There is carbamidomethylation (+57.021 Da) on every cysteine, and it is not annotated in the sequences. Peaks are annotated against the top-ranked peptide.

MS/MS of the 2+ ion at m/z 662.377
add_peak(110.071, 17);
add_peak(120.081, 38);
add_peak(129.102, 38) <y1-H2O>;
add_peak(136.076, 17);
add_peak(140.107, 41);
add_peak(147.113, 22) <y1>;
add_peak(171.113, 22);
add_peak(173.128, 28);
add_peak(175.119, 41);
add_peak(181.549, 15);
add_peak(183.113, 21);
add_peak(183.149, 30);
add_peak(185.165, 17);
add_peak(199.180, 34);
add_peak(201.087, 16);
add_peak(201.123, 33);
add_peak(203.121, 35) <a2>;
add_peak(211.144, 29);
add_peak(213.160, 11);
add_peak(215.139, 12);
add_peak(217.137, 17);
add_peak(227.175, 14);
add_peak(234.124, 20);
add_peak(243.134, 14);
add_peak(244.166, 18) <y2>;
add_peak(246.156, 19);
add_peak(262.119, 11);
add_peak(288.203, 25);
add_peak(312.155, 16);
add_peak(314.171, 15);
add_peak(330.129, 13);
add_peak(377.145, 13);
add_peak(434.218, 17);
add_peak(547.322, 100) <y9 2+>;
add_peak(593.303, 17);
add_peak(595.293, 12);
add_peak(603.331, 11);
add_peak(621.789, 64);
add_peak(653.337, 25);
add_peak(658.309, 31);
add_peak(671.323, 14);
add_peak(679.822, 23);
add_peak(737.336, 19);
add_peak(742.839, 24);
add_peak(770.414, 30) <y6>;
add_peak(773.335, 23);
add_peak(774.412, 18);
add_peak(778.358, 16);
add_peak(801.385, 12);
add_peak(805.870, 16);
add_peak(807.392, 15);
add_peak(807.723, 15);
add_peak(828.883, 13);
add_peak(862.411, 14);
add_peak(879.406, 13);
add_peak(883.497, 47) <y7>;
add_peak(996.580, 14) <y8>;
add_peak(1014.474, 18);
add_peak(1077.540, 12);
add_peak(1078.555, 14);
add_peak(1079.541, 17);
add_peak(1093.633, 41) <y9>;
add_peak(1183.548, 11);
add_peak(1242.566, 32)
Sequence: MVPLLNK(prop)NNPK
P(correct): 90%
PTMs: propionylation on K7
Theoretical neutral mass: 1322.7380 Da
Intensity explained: 24%
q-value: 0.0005
Protein's organism: Homo sapiens
Neutral mass: 1322.739 Da
Residues whose order the peaks leave open: M1-V2, N6-N9

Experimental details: Species listed for the study: Escherichia coli and Homo sapiens. enzyme=trypsin. Measured on Orbitrap Eclipse (HCD).